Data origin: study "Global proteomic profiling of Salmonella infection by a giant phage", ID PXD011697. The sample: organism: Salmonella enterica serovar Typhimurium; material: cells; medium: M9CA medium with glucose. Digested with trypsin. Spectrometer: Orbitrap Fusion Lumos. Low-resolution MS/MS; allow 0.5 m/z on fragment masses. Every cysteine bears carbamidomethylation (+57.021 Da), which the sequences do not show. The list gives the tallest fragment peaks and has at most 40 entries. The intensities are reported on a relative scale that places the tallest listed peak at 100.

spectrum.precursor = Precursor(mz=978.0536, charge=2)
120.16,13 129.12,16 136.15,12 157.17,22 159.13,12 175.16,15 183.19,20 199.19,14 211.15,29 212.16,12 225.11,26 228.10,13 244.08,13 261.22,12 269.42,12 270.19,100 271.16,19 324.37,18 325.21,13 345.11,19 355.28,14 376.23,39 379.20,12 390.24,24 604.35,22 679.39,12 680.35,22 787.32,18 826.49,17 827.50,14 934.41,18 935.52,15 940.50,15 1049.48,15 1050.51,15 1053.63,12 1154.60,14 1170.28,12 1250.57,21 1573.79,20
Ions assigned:
175.16: y1 +R
390.24: y3 +TN
604.35: y5 +TI
934.41: y8 +CAV
1049.48: y9 +D
270.19: b3 +GVL
940.50: y17-H2O++
129.12: a2
355.28: a4
157.17: b2 or y1-H2O
Candidate: GVLLPLLSLDCAVTITNR
Estimated confidence: highly likely, 90%
PTMs: only the fixed ones; Precursor mass error: +0.3 ppm; Cleavages seen: 6 of 17; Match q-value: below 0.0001; Stretches of unproven order: G1-L3, L4-L9, C11-V13, T14-I15, T16-N17